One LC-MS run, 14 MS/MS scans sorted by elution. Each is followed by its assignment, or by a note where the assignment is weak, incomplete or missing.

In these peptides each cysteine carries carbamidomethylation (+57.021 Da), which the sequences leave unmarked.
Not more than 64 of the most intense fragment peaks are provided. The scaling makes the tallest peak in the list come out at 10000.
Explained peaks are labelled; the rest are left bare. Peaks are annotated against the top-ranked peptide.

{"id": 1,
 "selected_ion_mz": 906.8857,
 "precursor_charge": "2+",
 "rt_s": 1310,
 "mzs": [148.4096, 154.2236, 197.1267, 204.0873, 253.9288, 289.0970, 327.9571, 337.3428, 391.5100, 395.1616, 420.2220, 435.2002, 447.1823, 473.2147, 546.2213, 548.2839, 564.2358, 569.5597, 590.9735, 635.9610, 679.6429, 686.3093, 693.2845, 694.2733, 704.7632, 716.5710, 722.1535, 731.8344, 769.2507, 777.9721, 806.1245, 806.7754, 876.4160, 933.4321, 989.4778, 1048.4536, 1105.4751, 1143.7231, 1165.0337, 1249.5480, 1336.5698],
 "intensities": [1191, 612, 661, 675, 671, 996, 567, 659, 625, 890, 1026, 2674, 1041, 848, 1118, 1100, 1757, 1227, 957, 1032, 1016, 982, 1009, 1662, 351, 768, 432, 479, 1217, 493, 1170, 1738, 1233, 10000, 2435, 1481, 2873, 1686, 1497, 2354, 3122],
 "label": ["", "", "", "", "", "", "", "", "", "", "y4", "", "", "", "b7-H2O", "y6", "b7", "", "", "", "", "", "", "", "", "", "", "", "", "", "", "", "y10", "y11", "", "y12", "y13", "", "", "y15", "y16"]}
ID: SSSGSASGSGDGPSGSGAGTSR 90%
Share of listed intensity explained: 45% | From protein: protein-serine/threonine phosphatase (g.33024, A0A1B6H3Q9)

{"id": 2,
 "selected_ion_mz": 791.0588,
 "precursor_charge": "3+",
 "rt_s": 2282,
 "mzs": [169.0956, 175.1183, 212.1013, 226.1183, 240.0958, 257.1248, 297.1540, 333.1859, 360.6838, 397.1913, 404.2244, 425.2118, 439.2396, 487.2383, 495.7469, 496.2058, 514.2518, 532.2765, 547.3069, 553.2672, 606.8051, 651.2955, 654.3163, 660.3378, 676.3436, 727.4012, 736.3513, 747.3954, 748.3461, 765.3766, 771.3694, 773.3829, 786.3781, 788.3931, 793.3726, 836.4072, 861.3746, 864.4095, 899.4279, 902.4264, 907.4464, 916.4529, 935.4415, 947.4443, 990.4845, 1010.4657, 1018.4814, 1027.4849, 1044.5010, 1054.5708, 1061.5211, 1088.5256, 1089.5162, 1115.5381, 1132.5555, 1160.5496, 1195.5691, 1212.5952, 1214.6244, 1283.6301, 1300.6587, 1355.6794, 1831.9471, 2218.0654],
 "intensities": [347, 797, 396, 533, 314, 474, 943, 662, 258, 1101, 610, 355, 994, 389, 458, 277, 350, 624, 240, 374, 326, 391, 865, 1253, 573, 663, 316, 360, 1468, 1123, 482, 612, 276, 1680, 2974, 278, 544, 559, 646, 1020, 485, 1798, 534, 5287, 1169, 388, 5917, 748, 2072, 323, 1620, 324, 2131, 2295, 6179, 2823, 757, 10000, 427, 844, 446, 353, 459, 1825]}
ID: unknown

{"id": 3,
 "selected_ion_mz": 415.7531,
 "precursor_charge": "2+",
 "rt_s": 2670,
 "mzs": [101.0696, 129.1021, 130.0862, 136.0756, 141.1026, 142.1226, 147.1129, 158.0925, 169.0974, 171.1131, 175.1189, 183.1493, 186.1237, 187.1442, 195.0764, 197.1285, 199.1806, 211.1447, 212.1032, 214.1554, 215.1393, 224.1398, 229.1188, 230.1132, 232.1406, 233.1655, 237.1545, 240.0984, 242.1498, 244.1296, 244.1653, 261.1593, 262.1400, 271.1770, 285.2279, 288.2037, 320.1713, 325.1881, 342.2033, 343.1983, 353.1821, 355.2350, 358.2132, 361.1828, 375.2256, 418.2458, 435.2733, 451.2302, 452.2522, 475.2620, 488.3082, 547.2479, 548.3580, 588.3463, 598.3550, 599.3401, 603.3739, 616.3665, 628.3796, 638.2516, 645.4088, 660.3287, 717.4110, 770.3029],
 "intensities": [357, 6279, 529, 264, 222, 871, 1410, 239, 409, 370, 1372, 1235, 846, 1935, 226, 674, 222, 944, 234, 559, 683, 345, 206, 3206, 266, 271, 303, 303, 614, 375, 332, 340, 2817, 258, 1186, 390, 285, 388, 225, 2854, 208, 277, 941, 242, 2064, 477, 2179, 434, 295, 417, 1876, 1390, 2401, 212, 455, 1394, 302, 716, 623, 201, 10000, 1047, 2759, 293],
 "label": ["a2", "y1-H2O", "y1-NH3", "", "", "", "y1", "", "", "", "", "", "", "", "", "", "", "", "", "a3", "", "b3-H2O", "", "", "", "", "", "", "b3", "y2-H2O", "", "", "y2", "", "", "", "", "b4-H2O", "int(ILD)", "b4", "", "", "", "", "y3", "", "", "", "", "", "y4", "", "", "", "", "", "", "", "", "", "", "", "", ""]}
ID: GAITILDK 85%
Share of listed intensity explained: 31% | From protein: RRM domain-containing protein (g.19567, A0A1B6F632)

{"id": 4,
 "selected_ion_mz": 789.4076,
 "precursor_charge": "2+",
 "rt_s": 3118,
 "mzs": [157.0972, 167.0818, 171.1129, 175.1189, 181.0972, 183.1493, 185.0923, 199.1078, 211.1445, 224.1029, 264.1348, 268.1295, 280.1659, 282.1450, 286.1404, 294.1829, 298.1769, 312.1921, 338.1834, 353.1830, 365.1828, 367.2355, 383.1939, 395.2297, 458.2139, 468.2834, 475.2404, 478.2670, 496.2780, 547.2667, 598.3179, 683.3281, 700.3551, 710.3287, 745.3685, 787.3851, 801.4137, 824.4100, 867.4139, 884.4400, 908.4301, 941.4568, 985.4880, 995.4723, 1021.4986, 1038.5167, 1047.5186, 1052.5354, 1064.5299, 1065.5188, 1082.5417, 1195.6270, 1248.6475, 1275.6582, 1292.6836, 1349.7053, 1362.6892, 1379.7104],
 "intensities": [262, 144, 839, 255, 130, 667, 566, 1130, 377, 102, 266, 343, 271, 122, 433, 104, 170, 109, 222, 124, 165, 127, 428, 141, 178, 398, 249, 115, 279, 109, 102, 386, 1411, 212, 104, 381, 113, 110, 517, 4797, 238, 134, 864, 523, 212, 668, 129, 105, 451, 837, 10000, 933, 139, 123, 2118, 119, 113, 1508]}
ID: no reliable match

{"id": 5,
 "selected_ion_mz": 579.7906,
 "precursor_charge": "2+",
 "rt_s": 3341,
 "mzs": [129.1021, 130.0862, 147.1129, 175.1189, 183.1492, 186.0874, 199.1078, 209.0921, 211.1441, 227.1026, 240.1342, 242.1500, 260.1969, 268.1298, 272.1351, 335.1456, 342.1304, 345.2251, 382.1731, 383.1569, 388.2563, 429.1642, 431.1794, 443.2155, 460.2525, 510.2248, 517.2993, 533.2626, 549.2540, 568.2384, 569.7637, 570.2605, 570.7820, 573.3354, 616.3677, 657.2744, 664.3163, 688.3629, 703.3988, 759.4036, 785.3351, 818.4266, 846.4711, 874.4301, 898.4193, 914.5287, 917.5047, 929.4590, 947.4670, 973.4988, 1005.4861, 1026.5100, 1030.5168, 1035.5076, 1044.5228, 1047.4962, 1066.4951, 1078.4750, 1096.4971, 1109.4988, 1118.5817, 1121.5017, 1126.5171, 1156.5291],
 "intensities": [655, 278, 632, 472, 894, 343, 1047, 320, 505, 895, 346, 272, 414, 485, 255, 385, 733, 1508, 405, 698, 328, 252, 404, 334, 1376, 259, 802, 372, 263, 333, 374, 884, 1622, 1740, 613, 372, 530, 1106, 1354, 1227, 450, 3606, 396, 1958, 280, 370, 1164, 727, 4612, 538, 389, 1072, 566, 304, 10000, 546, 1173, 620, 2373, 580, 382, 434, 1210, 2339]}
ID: none found
Seems to contain ions of: LPEDSVEQLK, charge 2, m/z 579.31; its peaks: 147.1129: y1; 211.1441: b2; 260.1969: y2; 388.2563: y3; 517.2993: y4; 616.3677: y5; 703.3988: y6; 818.4266: y7; 898.4193: b8; 947.4670: y8; 1044.5228: y9

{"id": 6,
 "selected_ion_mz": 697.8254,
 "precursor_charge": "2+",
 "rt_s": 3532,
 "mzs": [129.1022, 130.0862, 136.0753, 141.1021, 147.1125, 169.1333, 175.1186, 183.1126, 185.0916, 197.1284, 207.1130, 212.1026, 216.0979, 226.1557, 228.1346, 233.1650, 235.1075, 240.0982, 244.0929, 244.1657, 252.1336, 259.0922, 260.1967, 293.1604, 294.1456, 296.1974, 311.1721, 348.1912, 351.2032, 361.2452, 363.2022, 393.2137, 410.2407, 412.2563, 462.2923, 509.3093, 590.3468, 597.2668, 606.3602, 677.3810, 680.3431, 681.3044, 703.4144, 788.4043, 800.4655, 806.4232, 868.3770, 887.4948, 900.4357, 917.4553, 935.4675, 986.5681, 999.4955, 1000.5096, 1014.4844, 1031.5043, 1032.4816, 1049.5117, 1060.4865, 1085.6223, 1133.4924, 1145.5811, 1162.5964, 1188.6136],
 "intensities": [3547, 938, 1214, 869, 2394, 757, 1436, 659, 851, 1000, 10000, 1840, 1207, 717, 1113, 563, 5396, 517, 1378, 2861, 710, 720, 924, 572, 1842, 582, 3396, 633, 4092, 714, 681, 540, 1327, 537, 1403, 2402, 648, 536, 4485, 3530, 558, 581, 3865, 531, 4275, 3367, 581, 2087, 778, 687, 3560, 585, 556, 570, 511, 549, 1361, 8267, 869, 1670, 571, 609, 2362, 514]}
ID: no confident match
Seems to contain ions of: NPVVVSPPPPPAPK, charge 2, m/z 698.40; its peaks: 147.1125: y1; 212.1026: b2; 244.1657: y2; 311.1721: b3; 410.2407: b4; 412.2563: y4; 509.3093: b5; 606.3602: y6; 703.4144: y7; 800.4655: y8; 887.4948: b9; 986.5681: y10

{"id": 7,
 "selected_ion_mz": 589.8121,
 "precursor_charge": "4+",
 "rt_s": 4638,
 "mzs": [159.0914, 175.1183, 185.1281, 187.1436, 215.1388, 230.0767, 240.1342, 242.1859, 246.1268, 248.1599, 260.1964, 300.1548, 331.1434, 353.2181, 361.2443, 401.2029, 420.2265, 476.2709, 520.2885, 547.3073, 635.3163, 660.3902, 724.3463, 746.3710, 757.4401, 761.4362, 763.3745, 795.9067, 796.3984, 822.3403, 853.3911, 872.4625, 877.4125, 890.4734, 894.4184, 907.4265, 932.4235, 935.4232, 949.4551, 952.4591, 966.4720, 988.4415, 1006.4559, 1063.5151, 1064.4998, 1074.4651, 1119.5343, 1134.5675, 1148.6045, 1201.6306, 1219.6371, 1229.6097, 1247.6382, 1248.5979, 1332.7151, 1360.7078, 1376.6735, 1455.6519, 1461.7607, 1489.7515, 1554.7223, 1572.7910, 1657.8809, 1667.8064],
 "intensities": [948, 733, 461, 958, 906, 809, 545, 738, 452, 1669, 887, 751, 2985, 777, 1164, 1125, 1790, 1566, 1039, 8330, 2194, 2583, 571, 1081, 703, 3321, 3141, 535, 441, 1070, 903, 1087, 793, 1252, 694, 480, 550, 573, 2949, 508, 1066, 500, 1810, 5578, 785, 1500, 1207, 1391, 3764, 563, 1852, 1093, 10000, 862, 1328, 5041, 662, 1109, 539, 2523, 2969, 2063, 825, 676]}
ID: no peptide assigned

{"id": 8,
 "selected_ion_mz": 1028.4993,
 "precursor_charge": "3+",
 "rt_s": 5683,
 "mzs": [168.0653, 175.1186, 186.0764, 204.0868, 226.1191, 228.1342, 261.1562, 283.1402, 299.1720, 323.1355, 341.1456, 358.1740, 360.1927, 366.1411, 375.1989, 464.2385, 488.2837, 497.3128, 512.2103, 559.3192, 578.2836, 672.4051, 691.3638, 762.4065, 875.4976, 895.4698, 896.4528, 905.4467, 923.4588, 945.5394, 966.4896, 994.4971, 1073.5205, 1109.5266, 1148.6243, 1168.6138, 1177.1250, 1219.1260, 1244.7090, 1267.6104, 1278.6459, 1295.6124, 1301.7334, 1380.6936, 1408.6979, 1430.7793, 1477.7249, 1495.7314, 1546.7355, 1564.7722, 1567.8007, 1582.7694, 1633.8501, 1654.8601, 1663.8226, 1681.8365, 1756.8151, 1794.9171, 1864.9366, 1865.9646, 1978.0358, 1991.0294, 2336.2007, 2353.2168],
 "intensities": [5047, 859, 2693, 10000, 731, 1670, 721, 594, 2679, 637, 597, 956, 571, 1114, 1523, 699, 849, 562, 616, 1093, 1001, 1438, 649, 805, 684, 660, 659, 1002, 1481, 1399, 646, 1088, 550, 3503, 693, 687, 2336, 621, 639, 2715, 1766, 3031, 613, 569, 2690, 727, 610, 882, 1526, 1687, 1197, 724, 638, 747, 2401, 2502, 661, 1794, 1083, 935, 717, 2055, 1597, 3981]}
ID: unknown

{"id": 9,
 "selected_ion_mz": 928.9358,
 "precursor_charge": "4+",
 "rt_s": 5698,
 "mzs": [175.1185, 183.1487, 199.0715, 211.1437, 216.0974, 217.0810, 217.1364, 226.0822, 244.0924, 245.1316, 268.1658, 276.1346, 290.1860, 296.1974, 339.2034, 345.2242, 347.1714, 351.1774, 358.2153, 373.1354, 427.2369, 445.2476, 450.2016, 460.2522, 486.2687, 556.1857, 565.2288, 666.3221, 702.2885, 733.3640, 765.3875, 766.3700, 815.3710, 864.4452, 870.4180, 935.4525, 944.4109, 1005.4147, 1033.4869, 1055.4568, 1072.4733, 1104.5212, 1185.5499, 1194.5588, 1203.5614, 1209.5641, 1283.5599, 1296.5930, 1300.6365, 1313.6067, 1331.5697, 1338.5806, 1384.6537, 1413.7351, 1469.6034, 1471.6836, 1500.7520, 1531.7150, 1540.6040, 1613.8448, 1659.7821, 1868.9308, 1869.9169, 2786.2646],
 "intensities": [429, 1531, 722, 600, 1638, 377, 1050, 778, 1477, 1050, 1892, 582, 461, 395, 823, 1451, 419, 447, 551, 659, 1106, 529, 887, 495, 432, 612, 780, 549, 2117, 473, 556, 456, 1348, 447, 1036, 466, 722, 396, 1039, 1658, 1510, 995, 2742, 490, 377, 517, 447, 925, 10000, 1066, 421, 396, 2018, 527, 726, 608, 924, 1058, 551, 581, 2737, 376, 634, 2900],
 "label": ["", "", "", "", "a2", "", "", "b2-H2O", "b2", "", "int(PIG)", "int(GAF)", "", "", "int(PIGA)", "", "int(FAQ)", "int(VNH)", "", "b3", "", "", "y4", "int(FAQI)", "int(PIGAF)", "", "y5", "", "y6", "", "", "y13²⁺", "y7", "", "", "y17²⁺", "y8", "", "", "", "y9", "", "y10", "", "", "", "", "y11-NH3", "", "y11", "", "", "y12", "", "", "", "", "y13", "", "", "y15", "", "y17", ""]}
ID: NEENDSQVVNHVSEVYPIGAFAQIQELHDMGDK 90%
Share of listed intensity explained: 43%

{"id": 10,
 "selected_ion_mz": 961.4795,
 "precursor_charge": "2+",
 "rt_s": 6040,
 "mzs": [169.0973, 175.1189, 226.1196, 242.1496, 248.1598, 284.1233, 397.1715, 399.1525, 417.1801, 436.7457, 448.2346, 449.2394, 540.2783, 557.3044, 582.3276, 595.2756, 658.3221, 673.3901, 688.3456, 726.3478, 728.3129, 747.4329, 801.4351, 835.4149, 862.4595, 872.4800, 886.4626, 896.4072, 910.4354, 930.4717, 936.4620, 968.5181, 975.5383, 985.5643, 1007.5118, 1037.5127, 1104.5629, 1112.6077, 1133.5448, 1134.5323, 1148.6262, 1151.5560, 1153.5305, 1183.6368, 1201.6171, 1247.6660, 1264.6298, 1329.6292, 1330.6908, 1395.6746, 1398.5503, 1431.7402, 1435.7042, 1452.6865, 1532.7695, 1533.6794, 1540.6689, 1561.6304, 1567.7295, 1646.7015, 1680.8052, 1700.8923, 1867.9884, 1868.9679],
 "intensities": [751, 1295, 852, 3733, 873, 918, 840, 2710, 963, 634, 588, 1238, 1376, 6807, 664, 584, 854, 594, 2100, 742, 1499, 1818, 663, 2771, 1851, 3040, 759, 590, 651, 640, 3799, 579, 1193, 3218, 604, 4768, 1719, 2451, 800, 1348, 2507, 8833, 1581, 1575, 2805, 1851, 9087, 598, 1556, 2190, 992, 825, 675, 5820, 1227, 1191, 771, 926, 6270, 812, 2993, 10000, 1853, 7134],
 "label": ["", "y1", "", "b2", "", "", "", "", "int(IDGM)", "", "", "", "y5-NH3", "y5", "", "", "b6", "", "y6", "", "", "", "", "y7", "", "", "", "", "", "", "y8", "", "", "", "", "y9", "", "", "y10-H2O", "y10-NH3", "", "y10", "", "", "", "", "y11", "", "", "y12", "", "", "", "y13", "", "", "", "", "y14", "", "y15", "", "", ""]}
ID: LQIDGMINTTFMPGVER 99%
Share of listed intensity explained: 48% | From protein: Uncharacterized protein (g.14112, A0A1B6GTZ3)
Likely interfering peptide: KGSITSVQAIYVPADDLTDPAPATTFAHLDATTVLSR, charge 4, m/z 961.50; its peaks: 673.3901: b7; 747.4329: y7; 862.4595: y8; 872.4800: b9; 985.5643: b10; 1112.6077: y10; 1148.6262: b11; 1183.6368: y11; 1700.8923: y16

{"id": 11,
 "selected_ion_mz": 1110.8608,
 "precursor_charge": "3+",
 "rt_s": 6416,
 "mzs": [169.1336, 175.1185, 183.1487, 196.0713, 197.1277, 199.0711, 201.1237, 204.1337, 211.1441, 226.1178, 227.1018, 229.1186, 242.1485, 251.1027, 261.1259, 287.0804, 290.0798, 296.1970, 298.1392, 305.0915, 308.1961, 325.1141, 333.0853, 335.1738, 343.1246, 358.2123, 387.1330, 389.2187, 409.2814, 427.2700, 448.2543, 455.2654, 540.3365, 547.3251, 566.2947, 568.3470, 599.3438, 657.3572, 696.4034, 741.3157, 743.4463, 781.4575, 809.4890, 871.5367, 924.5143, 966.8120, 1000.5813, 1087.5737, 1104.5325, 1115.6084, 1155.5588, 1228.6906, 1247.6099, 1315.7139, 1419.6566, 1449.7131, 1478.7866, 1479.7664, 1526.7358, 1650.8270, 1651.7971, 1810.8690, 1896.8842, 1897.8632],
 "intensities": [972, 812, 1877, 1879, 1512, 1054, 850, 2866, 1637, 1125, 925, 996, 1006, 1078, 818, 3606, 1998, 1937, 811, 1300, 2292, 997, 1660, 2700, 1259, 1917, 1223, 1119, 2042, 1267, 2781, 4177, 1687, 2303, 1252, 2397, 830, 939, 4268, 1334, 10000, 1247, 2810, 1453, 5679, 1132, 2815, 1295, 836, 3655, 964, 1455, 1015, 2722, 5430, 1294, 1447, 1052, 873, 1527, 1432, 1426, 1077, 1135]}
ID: not identified

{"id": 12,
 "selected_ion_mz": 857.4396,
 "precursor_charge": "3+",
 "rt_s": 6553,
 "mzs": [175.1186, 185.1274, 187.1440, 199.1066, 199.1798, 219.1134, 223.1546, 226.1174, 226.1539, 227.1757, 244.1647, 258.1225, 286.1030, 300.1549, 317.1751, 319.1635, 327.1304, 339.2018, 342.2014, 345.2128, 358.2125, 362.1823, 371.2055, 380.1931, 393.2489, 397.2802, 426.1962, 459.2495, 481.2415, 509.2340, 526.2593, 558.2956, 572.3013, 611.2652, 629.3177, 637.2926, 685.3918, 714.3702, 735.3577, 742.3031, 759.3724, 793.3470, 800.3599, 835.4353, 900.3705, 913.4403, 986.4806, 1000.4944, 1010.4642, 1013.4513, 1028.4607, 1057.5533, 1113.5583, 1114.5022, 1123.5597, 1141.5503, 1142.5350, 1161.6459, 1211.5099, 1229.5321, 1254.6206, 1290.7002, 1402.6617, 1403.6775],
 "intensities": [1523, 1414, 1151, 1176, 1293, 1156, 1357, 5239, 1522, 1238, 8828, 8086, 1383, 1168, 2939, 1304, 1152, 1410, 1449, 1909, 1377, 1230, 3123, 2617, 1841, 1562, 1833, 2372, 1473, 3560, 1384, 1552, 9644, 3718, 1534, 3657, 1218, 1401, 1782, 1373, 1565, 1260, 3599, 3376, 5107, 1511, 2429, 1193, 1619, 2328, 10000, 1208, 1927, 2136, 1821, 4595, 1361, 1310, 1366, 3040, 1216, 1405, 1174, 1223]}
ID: no peptide assigned

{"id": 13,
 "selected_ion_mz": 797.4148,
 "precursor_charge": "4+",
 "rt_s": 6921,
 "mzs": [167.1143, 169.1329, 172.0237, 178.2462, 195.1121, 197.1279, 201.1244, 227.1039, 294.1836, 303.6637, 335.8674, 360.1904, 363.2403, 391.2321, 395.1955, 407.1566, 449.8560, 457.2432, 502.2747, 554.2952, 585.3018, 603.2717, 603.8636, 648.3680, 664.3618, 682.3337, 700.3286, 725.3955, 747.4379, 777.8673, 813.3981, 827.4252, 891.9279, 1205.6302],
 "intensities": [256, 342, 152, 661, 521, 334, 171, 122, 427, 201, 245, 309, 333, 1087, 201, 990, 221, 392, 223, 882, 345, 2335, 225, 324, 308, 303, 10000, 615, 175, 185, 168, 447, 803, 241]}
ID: no reliable match

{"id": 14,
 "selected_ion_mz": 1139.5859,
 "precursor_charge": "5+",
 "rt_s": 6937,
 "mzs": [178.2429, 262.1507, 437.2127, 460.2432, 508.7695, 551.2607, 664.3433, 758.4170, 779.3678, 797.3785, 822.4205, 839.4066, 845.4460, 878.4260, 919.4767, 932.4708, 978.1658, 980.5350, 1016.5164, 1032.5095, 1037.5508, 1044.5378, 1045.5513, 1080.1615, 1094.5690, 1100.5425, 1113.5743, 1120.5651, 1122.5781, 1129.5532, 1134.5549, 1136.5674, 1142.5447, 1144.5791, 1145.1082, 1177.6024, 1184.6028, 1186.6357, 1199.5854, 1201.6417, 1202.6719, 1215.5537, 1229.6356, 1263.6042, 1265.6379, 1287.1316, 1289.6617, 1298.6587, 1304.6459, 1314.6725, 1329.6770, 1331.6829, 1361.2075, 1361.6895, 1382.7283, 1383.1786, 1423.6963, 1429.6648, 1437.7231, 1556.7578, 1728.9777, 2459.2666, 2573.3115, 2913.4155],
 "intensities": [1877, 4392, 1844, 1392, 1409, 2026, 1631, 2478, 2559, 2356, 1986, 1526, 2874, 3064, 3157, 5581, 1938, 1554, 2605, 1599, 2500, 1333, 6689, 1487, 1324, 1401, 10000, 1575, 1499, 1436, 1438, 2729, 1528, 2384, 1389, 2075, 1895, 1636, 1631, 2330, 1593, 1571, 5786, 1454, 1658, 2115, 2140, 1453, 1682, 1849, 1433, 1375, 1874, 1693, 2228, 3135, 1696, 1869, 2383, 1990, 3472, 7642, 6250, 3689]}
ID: unidentified

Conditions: Experimental condition: organism: Cuerna striata; material: spermatostyles (pooled from several males); extract: SDS-PAGE gel slice, in-gel tryptic digest; fraction: gel slice 2. The digestion used trypsin. Acquired on Orbitrap Fusion Lumos.